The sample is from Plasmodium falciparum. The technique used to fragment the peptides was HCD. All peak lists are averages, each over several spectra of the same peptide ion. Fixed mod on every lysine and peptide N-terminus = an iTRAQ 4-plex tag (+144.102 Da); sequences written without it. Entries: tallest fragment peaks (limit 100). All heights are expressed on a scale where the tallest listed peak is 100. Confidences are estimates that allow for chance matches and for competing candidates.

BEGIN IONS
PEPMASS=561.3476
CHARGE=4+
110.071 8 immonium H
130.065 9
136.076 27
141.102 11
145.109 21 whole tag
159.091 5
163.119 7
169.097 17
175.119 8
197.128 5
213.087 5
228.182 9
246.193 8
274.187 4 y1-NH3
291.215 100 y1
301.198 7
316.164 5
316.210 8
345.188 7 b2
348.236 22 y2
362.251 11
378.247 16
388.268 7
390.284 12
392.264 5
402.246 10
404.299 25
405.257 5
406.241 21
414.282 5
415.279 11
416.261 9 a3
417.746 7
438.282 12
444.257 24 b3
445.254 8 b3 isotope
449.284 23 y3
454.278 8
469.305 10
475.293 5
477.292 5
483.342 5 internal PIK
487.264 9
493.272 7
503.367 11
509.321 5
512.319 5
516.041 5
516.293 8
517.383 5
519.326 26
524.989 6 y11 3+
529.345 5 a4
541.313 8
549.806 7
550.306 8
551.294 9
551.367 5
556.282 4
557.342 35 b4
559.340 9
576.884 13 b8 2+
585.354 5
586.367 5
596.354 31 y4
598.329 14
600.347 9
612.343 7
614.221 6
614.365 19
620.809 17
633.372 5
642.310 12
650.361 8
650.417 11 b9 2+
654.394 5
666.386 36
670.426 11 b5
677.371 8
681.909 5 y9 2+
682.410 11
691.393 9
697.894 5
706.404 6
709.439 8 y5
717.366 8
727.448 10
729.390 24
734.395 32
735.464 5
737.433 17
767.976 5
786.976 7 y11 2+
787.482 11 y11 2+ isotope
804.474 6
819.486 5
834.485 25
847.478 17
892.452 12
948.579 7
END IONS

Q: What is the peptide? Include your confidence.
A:
* EAVILPIKFPHLFTGK (99%)

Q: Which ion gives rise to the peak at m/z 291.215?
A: For m/z 291.215, the assignment is y1: the last residue (K), charge 1+.

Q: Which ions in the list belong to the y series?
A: y1, y2, y3, y4, y5, y9 and y11.